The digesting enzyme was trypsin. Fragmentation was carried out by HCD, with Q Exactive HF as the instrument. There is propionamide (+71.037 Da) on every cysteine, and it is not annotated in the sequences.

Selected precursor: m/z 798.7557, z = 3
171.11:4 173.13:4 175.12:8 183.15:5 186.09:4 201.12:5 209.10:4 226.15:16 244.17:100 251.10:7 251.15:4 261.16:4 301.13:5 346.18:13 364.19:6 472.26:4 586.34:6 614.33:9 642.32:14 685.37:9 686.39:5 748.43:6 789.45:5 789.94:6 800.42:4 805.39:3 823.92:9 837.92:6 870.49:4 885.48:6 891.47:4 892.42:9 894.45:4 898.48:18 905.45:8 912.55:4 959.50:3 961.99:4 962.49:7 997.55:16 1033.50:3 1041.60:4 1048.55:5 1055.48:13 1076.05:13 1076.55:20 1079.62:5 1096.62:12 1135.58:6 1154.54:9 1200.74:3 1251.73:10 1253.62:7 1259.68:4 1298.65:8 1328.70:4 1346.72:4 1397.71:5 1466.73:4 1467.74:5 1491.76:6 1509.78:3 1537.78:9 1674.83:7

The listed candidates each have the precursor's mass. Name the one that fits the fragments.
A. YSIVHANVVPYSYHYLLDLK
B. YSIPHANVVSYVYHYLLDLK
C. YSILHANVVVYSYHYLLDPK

C, sequence YSILHANVVVYSYHYLLDPK. b and y ion matches: 2 for A, 2 for B and 22 for C.

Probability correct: 99%
Explained peaks: 244.17 = y2, 748.43 = y6, 885.48 = y7, 1048.55 = y8, 1135.58 = y9, 1298.65 = y10, 1397.71 = y11, 959.50 = y16^2, 251.10 = b2, 364.19 = b3, 614.33 = b5, 685.37 = b6, 898.48 = b8, 997.55 = b9, 1096.62 = b10, 1259.68 = b11, 1346.72 = b12, 1509.78 = b13, 823.92 = b14^2, 905.45 = b15^2, 961.99 = b16^2, 1076.05 = b18^2, 226.15 = y2-18, 346.18 = b3-18, 1328.70 = b12-18, 1491.76 = b13-18, 870.49 = a8, 173.13 = internal SI-28, 186.09 = internal AN, 201.12 = internal SI, 209.10 = internal HA, 251.15 = internal LH, 301.13 = internal YH, 962.49 = b16^2 M+1, 1076.55 = b18^2 M+1